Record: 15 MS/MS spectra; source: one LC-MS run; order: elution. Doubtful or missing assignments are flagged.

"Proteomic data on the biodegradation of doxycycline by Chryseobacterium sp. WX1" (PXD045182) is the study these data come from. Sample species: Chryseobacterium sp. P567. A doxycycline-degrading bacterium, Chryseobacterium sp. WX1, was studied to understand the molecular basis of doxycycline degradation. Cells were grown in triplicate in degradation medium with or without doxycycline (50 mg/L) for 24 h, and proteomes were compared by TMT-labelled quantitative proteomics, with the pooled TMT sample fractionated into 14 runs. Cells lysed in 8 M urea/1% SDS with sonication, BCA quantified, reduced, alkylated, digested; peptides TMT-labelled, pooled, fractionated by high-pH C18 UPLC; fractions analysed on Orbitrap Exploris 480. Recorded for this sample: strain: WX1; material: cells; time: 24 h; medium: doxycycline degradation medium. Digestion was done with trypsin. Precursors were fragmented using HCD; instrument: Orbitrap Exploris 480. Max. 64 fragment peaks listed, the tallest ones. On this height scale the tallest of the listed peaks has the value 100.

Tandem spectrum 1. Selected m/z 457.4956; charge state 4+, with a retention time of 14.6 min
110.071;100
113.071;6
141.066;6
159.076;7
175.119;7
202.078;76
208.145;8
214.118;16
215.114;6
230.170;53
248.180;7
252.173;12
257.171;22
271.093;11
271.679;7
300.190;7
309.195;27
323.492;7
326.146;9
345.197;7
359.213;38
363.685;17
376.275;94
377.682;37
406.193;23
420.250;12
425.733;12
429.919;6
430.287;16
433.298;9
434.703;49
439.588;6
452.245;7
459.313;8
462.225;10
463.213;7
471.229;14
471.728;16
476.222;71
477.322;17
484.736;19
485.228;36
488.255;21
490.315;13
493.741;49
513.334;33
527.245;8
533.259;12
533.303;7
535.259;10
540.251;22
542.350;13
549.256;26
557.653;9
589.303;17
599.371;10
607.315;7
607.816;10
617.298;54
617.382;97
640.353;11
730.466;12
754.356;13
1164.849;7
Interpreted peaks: 376.28 y1+ +K(+229.16), 477.32 y2+ +T, 617.38 y4+ +GT(-18.01), 309.20 y4++, 730.47 y5+ +I, 359.21 b1+ +(+229.16)-E, 488.26 b2+ +E, 617.30 b3+ +E, 754.36 b4+ +H, 377.68 b4++, 406.19 b5++ +G, 434.70 b6++ +G, 485.23 b7++ +T, 549.26 b8++ +Q, 459.31 y2-H2O+, 542.35 y3-H2O+, 271.68 y3-H2O++, 599.37 y4-H2O+, 300.19 y4-H2O++, 476.22 b7-H2O++, 540.25 b8-H2O++, 589.30 a3+, 113.07 int(GT(-18.01)-CO), 141.07 int(GT(-18.01)), 159.08 int(GT), 110.07 immonium H, 230.17 intact tag
Interpretation: (+229.16)-EEEHGGTQIGT(-18.01)TK(+229.16), probability 85%; alternatively (+229.16)-EEEHGGTQIGTT(-18.01)K(+229.16), probability 5%
These differ only in where the modification sits.
Modifications: a TMT 6/10/11-plex tag on the N-terminus, dehydration on T11 and a TMT 6/10/11-plex tag on K13
Matched intensity: 63%

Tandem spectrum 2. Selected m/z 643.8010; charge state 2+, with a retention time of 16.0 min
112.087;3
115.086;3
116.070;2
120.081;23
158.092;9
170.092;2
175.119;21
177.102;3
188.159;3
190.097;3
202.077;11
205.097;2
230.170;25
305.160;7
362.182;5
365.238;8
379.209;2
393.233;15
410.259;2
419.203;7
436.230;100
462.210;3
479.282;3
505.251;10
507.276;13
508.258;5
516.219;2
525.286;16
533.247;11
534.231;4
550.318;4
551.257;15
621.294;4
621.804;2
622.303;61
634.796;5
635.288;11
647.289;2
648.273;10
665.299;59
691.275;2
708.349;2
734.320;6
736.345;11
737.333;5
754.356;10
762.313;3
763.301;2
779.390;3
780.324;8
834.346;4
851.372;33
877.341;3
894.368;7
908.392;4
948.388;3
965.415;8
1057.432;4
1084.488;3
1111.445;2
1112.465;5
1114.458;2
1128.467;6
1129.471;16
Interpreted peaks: 175.12 y1+ +R, 379.21 y3+ +GF, 436.23 y4+ +G, 551.26 y5+ +N(+0.98), 665.30 y6+ +N, 780.32 y7+ +N(+0.98), 894.37 y8+ +N, 393.23 b1+ +(+229.16)-Y, 507.28 b2+ +N, 622.30 b3+ +N(+0.98), 736.35 b4+ +N, 851.37 b5+ +N(+0.98), 908.39 b6+ +G, 965.42 b7+ +G, 158.09 y1-NH3+, 305.16 y2-NH3+, 362.18 y3-NH3+, 419.20 y4-NH3+, 534.23 y5-NH3+, 648.27 y6-NH3+, 763.30 y7-NH3+, 877.34 y8-NH3+, 834.35 b5-NH3+, 948.39 b7-NH3+, 365.24 a1+, 479.28 a2+, 708.35 a4+, 634.80 precursor-H2O++, 635.29 precursor-NH3++, 177.10 int(GF-CO), 205.10 int(GF), 112.09 immonium R-NH3, 120.08 immonium F, 230.17 intact tag
Interpretation: (+229.16)-YNN(+0.98)NN(+0.98)GGFR, probability 99%
Modifications: a TMT 6/10/11-plex tag on the N-terminus, deamidation on N3 and deamidation on N5
Matched intensity: 77%

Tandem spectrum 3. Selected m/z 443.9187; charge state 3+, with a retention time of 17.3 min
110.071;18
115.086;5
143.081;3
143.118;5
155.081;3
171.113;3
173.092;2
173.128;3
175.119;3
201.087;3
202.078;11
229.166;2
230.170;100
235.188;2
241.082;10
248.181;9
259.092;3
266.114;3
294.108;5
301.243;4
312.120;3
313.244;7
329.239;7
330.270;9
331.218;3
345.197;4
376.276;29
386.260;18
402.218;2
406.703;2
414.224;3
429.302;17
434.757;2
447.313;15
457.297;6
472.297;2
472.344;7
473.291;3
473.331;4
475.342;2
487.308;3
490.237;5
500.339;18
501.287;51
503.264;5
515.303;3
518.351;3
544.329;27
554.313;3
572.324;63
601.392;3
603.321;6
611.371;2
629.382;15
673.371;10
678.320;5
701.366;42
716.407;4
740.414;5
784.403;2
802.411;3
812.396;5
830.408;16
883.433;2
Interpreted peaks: 376.28 y1+ +K(+229.16), 447.31 y2+ +A, 518.35 y3+ +A, 629.38 y4+ +E(-18.01), 329.24 b1+ +(+229.16)-V, 501.29 b3+ +DG, 572.32 b4+ +A, 701.37 b5+ +E, 812.40 b6+ +E(-18.01), 883.43 b7+ +A, 429.30 y2-H2O+, 500.34 y3-H2O+, 611.37 y4-H2O+, 740.41 y5-H2O+, 554.31 b4-H2O+, 301.24 a1+, 473.29 a3+, 544.33 a4+, 673.37 a5+, 784.40 a6+, 294.11 int(AEE(-18.01)-H2O), 312.12 int(AEE(-18.01)), 230.17 intact tag
Interpretation: (+229.16)-VDGAEE(-18.01)AAK(+229.16), probability 85%
Modifications: a TMT 6/10/11-plex tag on the N-terminus, dehydration on E6 and a TMT 6/10/11-plex tag on K9
Matched intensity: 67%

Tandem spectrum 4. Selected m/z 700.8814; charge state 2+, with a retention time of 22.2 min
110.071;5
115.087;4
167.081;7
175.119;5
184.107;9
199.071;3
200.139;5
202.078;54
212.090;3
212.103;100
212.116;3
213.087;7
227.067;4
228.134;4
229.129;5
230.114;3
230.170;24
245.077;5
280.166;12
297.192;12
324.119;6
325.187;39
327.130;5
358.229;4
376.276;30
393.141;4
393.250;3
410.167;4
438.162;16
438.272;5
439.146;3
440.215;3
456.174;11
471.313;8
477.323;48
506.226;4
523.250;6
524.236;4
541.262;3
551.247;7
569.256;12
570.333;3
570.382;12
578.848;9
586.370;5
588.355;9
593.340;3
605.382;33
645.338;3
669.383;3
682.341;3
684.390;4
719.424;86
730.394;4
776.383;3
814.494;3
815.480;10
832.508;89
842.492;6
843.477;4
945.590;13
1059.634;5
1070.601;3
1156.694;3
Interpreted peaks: 376.28 y1+ +K(+229.16), 477.32 y2+ +T, 605.38 y3+ +Q, 719.42 y4+ +N, 832.51 y5+ +L, 945.59 y6+ +I, 1059.63 y7+ +N, 1156.69 y8+ +P, 578.85 y8++, 245.08 b2+ +ED, 456.17 b4+ +PN, 569.26 b5+ +I, 682.34 b6+ +L, 588.36 y3-NH3+, 814.49 y5-H2O+, 815.48 y5-NH3+, 570.33 y8-NH3++, 227.07 b2-H2O+, 324.12 b3-H2O+, 438.16 b4-H2O+, 439.15 b4-NH3+, 551.25 b5-H2O+, 541.26 a5+, 184.11 int(PN-CO), 200.14 int(NI-CO), 212.10 int(PN), 213.09 int(DP), 228.13 int(NI), 230.11 int(QT), 325.19 int(PNI), 327.13 int(DPN), 438.27 int(PNIL), 440.22 int(DPNI), 230.17 intact tag
Interpretation: EDPNILNQTK(+229.16), probability 99%
Modifications: a TMT 6/10/11-plex tag on K10
Matched intensity: 76%

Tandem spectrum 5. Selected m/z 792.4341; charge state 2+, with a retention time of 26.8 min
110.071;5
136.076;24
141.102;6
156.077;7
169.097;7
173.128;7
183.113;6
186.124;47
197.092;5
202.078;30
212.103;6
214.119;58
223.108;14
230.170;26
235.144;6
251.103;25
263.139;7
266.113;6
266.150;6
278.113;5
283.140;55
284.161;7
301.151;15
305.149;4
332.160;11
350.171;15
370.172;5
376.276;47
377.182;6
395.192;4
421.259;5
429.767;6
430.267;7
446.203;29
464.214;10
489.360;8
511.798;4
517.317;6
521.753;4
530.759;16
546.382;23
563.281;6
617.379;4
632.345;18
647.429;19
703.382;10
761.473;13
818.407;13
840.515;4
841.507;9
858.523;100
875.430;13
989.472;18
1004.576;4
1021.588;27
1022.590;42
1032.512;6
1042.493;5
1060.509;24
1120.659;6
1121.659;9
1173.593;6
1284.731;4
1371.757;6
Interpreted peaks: 376.28 y1+ +K(+229.16), 489.36 y2+ +I, 546.38 y3+ +G, 647.43 y4+ +T, 761.47 y5+ +N, 858.52 y6+ +P, 429.77 y6++, 1021.59 y7+ +Y, 1120.66 y8+ +V, 214.12 b2+ +NV, 301.15 b3+ +S, 464.21 b4+ +Y, 563.28 b5+ +V, 840.52 y6-H2O+, 841.51 y6-NH3+, 197.09 b2-NH3+, 283.14 b3-H2O+, 446.20 b4-H2O+, 186.12 a2+, 212.10 int(PN), 223.11 int(SY-CO), 235.14 int(YV-CO), 251.10 int(SY), 263.14 int(YV), 332.16 int(VSY-H2O), 350.17 int(VSY), 370.17 int(PNTG), 136.08 immonium Y, 230.17 intact tag, 430.27 y6++ isotope
Interpretation: NVSYVYPNTGIK(+229.16), probability 99%
Modifications: a TMT 6/10/11-plex tag on K12
Matched intensity: 66%

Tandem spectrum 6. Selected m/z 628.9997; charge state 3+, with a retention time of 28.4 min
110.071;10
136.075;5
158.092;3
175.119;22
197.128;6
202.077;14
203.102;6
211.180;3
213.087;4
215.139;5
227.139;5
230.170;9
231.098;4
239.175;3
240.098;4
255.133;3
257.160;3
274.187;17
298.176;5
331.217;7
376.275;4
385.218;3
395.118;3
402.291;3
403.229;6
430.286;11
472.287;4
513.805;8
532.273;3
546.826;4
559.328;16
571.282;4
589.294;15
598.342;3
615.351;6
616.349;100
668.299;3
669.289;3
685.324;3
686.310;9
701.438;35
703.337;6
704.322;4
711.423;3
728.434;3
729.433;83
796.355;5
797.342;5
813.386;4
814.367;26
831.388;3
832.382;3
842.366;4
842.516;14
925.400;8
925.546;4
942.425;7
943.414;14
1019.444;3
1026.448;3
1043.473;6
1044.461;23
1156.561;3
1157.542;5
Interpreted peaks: 175.12 y1+ +R, 274.19 y2+ +V, 403.23 y3+ +E, 532.27 y4+ +E, 589.29 y5+ +G, 703.34 y6+ +N, 831.39 y7+ +Q, 942.43 y8+ +E(-18.01), 1043.47 y9+ +T, 1156.56 y10+ +I, 331.22 b1+ +(+229.16)-T, 430.29 b2+ +V, 559.33 b3+ +E, 616.35 b4+ +G, 729.43 b5+ +I, 842.52 b6+ +I, 158.09 y1-NH3+, 257.16 y2-NH3+, 385.22 y3-H2O+, 571.28 y5-H2O+, 685.32 y6-H2O+, 686.31 y6-NH3+, 813.39 y7-H2O+, 814.37 y7-NH3+, 925.40 y8-NH3+, 1026.45 y9-NH3+, 598.34 b4-H2O+, 711.42 b5-H2O+, 925.55 b7-H2O+, 402.29 a2+, 701.44 a5+, 197.13 int(IT-H2O), 213.09 int(TE(-18.01)), 215.14 int(IT), 240.10 int(E(-18.01)Q), 230.17 intact tag
Interpretation: (+229.16)-TVEGIITE(-18.01)QNGEEVR, probability 80%; alternatively (+229.16)-TVEGIIT(-18.01)EQNGEEVR, probability 5%
These differ only in where the modification sits.

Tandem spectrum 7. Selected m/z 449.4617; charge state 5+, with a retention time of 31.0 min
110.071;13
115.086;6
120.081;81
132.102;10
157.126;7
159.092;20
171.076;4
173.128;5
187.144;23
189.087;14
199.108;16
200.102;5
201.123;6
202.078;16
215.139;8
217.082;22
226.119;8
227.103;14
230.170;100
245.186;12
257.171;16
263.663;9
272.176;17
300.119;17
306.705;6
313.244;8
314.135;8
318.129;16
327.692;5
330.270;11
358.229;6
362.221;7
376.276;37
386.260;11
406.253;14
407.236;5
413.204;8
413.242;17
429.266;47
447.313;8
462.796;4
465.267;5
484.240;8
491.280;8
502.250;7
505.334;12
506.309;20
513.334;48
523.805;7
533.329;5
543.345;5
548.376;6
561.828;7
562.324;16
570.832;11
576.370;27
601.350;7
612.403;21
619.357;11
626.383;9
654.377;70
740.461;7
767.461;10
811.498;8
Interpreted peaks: 376.28 y1+ +K(+229.16), 513.33 y2+ +H, 257.17 y2++, 612.40 y3+ +V, 306.71 y3++, 740.46 y4+ +Q, 811.50 y5+ +A, 406.25 y5++, 462.80 y6++ +L, 506.31 y7++ +S, 570.83 y8++ +E, 619.36 y9++ +P, 413.24 y9+++, 217.08 b2+ +SE, 318.13 b3+ +T, 502.25 b5+ +IA, 362.22 y4-NH3++, 561.83 y8-H2O++, 562.32 y8-NH3++, 300.12 b3-H2O+, 413.20 b4-H2O+, 484.24 b5-H2O+, 189.09 a2+, 173.13 int(SL-CO), 187.14 int(TI-CO), 199.11 int(PE-CO), 200.10 int(AQ), 201.12 int(SL), 215.14 int(TI), 227.10 int(PE), 314.14 int(PES), 505.33 int(FK(+229.16)), 576.37 int(AFK(+229.16)), 110.07 immonium H, 120.08 immonium F, 230.17 intact tag
Interpretation: SETIAFK(+229.16)PESLAQVHK(+229.16), probability 99%
Modifications: a TMT 6/10/11-plex tag on K7 and a TMT 6/10/11-plex tag on K16
Matched intensity: 66%

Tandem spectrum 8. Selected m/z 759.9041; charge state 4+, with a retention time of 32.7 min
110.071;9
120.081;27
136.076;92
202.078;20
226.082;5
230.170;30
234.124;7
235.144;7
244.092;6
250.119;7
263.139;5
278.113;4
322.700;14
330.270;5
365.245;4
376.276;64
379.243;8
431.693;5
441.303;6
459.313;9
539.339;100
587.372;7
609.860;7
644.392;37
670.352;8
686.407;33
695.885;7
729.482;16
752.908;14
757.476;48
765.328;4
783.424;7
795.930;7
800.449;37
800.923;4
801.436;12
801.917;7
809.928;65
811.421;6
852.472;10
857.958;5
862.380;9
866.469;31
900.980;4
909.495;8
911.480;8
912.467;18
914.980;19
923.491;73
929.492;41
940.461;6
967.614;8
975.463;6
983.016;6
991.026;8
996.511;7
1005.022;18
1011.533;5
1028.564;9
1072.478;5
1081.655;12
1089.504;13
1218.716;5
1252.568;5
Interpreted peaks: 376.28 y1+ +K(+229.16), 539.34 y2+ +Y, 686.41 y3+ +F, 800.45 y4+ +N, 929.49 y5+ +E, 1028.56 y6+ +V, 459.31 b2+ +K(+229.16)T, 587.37 b3+ +Q, 644.39 b4+ +G, 322.70 b4++, 757.48 b5+ +L, 379.24 b5++, 967.61 b7+ +PL, 1081.66 b8+ +N, 1218.72 b9+ +H, 609.86 b9++, 695.89 b11++ +GD, 752.91 b12++ +N, 809.93 b13++ +N, 866.47 b14++ +L, 923.49 b15++ +N, 1005.02 b16++ +Y, 670.35 b16+++, 783.42 y4-NH3+, 911.48 y5-H2O+, 912.47 y5-NH3+, 1011.53 y6-NH3+, 441.30 b2-H2O+, 800.92 b13-H2O++, 857.96 b14-NH3++, 914.98 b15-NH3++, 996.51 b16-NH3++, 330.27 a1+, 729.48 a5+, 226.08 int(EN-H2O), 235.14 int(YV-CO), 244.09 int(EN), 250.12 int(NY-CO), 263.14 int(YV), 278.11 int(NY), 110.07 immonium H, 120.08 immonium F, 136.08 immonium Y, 230.17 intact tag
Interpretation: K(+229.16)TQGLPLNHGDNNLNYVENFYK(+229.16), probability 80%; alternatively (+229.16)-KTQGLPLNHGDNNLNYVENFYK(+229.16), probability 15%
These differ only in where the modification sits.

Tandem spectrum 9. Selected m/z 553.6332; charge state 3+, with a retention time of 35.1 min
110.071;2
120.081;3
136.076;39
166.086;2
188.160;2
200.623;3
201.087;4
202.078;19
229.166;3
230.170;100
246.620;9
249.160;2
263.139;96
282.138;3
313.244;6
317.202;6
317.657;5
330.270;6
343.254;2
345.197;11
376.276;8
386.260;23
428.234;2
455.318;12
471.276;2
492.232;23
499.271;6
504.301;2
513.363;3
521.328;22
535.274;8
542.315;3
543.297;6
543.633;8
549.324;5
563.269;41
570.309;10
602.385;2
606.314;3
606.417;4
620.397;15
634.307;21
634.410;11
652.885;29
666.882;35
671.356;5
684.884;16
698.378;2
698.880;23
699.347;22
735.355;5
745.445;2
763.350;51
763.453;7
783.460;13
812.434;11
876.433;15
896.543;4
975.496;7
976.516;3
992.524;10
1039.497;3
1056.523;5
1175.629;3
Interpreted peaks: 166.09 y1+ +F, 263.14 y2+ +P, 620.40 y3+ +K(+229.16), 783.46 y4+ +Y, 896.54 y5+ +L, 345.20 b1+ +(+229.16)-D, 492.23 b2+ +M(+15.99), 563.27 b3+ +A, 634.31 b4+ +A, 763.35 b5+ +E, 876.43 b6+ +L, 1039.50 b7+ +Y, 698.88 b8++ +K(+229.16), 602.39 y3-H2O+, 428.23 b2-CH4SO+, 499.27 b3-CH4SO+, 570.31 b4-CH4SO+, 699.35 b5-CH4SO+, 812.43 b6-CH4SO+, 975.50 b7-CH4SO+, 317.20 a1+, 535.27 a3+, 606.31 a4+, 735.36 a5+, 201.09 int(AE), 455.32 int(K(+229.16)P), 521.33 int(YK(+229.16)), 634.41 int(LYK(+229.16)), 763.45 int(ELYK(+229.16)), 120.08 immonium F, 136.08 immonium Y, 230.17 intact tag
Interpretation: (+229.16)-DM(+15.99)AAELYK(+229.16)PF, probability 99%
Modifications: a TMT 6/10/11-plex tag on the N-terminus, oxidation on M2 and a TMT 6/10/11-plex tag on K8
Matched intensity: 72%

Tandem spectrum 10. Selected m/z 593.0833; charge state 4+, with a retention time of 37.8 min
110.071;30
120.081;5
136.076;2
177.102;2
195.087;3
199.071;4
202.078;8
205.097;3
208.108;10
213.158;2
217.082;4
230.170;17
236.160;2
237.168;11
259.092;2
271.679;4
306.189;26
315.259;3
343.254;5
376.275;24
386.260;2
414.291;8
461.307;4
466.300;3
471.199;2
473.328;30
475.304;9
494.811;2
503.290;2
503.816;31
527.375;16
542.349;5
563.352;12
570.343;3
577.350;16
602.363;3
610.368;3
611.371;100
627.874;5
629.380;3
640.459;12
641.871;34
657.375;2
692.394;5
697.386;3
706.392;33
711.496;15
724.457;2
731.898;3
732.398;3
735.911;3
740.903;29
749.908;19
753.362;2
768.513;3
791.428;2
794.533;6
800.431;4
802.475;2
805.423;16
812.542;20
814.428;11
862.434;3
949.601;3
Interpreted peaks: 376.28 y1+ +K(+229.16), 473.33 y2+ +P, 237.17 y2++, 542.35 y3+ +S(-18.01), 271.68 y3++, 629.38 y4+ +S, 343.25 b1+ +(+229.16)-I, 414.29 b2+ +A, 527.38 b3+ +I, 640.46 b4+ +L, 711.50 b5+ +A, 812.54 b6+ +T, 949.60 b7+ +H, 475.30 b7++, 503.82 b8++ +G, 577.35 b9++ +F, 641.87 b10++ +E, 706.39 b11++ +E, 749.91 b12++ +S, 814.43 b13++ +E, 611.37 y4-H2O+, 306.19 y4-H2O++, 724.46 y5-H2O+, 794.53 b6-H2O+, 466.30 b7-H2O++, 494.81 b8-H2O++, 697.39 b11-H2O++, 740.90 b12-H2O++, 805.42 b13-H2O++, 315.26 a1+, 177.10 int(GF-CO), 195.09 int(HG), 199.07 int(ES-H2O), 205.10 int(GF), 217.08 int(ES), 259.09 int(EE), 471.20 int(HGFE), 110.07 immonium H, 120.08 immonium F, 230.17 intact tag
Interpretation: (+229.16)-IAILATHGFEESELSS(-18.01)PK(+229.16), probability 85%
Modifications: a TMT 6/10/11-plex tag on the N-terminus, dehydration on S16 and a TMT 6/10/11-plex tag on K18
Matched intensity: 86%

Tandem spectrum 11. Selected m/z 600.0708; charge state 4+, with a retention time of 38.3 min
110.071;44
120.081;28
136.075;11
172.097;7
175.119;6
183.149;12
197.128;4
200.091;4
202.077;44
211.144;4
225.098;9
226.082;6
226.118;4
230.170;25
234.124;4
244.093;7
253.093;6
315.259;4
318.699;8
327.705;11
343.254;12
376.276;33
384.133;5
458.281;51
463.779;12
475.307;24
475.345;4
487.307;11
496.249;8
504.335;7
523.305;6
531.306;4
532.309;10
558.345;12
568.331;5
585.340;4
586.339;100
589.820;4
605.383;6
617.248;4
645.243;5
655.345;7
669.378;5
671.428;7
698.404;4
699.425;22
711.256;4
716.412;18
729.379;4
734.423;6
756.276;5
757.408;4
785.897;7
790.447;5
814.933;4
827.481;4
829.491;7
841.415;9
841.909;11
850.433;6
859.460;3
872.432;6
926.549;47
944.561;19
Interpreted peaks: none made
Interpretation: no confident match

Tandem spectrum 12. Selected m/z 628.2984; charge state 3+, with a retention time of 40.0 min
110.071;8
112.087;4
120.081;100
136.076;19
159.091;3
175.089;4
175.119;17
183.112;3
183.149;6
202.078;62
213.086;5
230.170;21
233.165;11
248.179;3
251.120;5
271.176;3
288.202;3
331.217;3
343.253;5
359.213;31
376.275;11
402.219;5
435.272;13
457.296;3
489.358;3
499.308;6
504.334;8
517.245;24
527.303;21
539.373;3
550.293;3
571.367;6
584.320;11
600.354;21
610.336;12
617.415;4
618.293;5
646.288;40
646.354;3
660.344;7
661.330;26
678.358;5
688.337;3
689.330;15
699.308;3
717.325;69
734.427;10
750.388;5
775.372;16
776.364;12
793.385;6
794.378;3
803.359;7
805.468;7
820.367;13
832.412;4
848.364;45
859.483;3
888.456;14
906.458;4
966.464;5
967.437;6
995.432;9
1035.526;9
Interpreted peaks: none made
Interpretation: no confident match

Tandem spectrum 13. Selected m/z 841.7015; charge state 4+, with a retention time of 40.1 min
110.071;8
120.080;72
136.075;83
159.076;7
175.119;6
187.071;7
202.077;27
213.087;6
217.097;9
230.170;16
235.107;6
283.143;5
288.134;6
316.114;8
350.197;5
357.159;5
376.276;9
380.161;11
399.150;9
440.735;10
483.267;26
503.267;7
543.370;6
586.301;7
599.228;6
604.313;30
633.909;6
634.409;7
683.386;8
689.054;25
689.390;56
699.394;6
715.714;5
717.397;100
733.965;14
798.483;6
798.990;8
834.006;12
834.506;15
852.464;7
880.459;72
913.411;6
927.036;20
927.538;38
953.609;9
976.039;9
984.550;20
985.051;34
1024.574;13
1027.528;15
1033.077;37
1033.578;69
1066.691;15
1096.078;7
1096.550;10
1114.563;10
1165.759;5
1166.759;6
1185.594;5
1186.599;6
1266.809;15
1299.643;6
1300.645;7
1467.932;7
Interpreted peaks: 175.12 y1+ +R, 483.27 y4+ +PNP, 953.61 y6+ +LK(+229.16), 1066.69 y7+ +L, 1165.76 y8+ +V, 1266.81 y9+ +T, 633.91 y9++, 733.97 y11++ +TV, 798.48 y12++ +E, 834.01 y13++ +A, 927.04 y15++ +GE, 984.55 y16++ +N(+0.98), 1033.08 y17++ +P, 689.05 y17+++, 503.27 b3+ +(+229.16)-GSE, 604.31 b4+ +T, 717.40 b5+ +L, 880.46 b6+ +Y, 1027.53 b7+ +F, 1114.56 b8+ +S, 1185.59 b9+ +A, 1299.64 b10+ +N, 976.04 y16-NH3++, 586.30 b4-H2O+, 1096.55 b8-H2O+, 852.46 a6+, 159.08 int(SA), 187.07 int(GE), 213.09 int(PN(+0.98)), 217.10 int(FS-H2O), 235.11 int(FS), 399.15 int(PN(+0.98)GE), 599.23 int(PN(+0.98)GEAE), 120.08 immonium F, 136.08 immonium Y, 230.17 intact tag, 634.41 y9++ isotope, 689.39 y17+++ isotope, 798.99 y12++ isotope, 834.51 y13++ isotope, 927.54 y15++ isotope, 985.05 y16++ isotope, 1033.58 y17++ isotope, 1166.76 y8+ isotope, 1186.60 b9+ isotope, 1300.65 b10+ isotope
Interpretation: (+229.16)-GSETLYFSANPN(+0.98)GEAETVTVLLK(+229.16)PNPR, probability 90%
Modifications: a TMT 6/10/11-plex tag on the N-terminus, deamidation on N12 and a TMT 6/10/11-plex tag on K23
Matched intensity: 86%

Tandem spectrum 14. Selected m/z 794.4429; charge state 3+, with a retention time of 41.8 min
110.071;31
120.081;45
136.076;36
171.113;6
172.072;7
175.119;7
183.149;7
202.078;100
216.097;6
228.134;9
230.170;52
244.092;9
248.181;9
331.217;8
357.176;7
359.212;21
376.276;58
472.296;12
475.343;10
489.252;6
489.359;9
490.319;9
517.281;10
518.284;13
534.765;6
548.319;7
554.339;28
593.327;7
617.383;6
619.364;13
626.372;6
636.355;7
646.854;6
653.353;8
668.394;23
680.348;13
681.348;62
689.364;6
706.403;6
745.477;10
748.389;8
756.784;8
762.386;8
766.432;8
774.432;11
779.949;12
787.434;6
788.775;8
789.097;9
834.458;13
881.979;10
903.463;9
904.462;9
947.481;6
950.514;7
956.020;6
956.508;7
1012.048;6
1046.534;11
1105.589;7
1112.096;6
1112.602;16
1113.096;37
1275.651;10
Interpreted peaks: 376.28 y1+ +K(+229.16), 489.36 y2+ +L, 745.48 y6+, 668.39 y12++, 774.43 y14++ +PD, 881.98 y16++ +SQ, 1012.05 y18++ +IF, 359.21 b1+ +(+229.16)-E, 472.30 b2+ +I, 619.36 b3+ +F, 706.40 b4+ +S, 834.46 b5+ +Q, 1046.53 b7+ +PD, 331.22 a1+, 228.13 int(GGL), 120.08 immonium F, 230.17 intact tag
Interpretation: (+229.16)-EIFSQPDIDGGLIGGAALK(+229.16) and a sodium ion in place of a proton (+21.982 Da), position not fixed by the fragments, probability 90%

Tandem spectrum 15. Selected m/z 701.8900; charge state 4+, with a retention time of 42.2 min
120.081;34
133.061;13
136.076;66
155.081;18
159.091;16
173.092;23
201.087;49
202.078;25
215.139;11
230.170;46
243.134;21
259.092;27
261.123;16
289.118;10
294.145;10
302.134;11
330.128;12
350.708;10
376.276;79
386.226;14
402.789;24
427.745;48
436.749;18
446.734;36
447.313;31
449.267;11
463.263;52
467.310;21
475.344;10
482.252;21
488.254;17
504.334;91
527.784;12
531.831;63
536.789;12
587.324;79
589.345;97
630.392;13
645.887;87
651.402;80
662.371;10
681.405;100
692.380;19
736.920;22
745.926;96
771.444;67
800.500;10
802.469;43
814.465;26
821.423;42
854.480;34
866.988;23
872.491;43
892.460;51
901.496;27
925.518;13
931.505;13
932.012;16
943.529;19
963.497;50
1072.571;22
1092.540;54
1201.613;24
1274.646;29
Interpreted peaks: 376.28 y1+ +K(+229.16), 402.79 y3++ +AK(+229.16), 467.31 y4++ +E, 745.93 y9++, 802.47 y10++ +L, 866.99 y11++ +E, 931.51 y12++ +E, 488.25 b2+ +(+229.16)-EE, 587.32 b3+ +V, 771.44 b5+ +LA, 872.49 b6+ +T, 943.53 b7+ +A, 1072.57 b8+ +E, 1201.61 b9+ +E, 736.92 y9-H2O++, 854.48 b6-H2O+, 925.52 b7-H2O+, 302.13 int(TAE), 330.13 int(AEE), 230.17 intact tag, 932.01 y12++ isotope
Interpretation: (+229.16)-EEVLATAEELDVIDN(+0.98)EAK(+229.16)K(+229.16), probability 95%
Modifications: a TMT 6/10/11-plex tag on the N-terminus, deamidation on N15, a TMT 6/10/11-plex tag on K18 and a TMT 6/10/11-plex tag on K19
Matched intensity: 33%